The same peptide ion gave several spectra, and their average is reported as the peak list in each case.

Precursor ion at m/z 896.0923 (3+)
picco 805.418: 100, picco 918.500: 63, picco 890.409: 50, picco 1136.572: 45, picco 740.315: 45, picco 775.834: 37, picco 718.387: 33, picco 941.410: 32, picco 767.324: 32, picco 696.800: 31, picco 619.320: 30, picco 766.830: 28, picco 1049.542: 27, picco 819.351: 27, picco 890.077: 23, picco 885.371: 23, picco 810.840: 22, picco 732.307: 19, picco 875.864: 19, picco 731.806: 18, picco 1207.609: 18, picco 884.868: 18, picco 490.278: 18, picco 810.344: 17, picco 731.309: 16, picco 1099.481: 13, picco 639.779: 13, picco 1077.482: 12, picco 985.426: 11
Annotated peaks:
490.278: y4
619.320: y5 +E
718.387: y6 +V
805.418: y7 +S
918.500: y8 +L
1049.542: y9 +M
1136.572: y10 +S
1207.609: y11 +A
1077.482: b11
639.779: b13^2 +SN
696.800: b14^2 +N
740.315: b15^2 +S
775.834: b16^2 +A
819.351: b17^2 +S
884.868: b18^2 +M
941.410: b19^2 +L
731.309: b15-18^2
731.806: b15-17^2
766.830: b16-18^2
767.324: b16-17^2
810.344: b17-18^2
810.840: b17-17^2
875.864: b18-18^2
890.077: precursor-18^3
890.409: precursor-17^3
732.307: b15-17^2 M+1
885.371: b18^2 M+1
First choice: LNEGAAHGPTESNNSASMLSVETIEK
Confidence: 90%
Next best: none close
Mods: none | Molecular formula: C110H180N32O44S | Theoretical neutral mass: 2685.2552 Da | Bond coverage: 11 of 25 | Stretches of unproven order: L1-E11, S12-N13, T23-K26

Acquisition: Sampled organism(s): Zea mays. Fragmented using CID.